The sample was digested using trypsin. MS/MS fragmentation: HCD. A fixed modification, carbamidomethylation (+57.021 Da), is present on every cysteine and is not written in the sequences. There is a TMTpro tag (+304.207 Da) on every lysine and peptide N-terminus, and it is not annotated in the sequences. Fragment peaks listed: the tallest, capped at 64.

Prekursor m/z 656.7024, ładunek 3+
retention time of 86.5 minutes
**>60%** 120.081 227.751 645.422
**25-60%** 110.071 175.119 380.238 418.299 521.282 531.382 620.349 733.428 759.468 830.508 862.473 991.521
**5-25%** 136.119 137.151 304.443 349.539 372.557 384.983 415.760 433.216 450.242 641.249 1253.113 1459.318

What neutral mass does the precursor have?
Neutral mass = 3 × (m/z − 1.00728) = 1967.085 Da.

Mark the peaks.
120.08: immonium F
645.42: b3
759.47: b4
620.35: y5
418.30: b1
175.12: y1
521.28: y4
531.38: b2
830.51: b5
991.52: y8
862.47: y7
733.43: y6
450.24: y3
433.22: y3-NH3

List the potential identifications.
1) LLNNAFEELVAFQR | near certain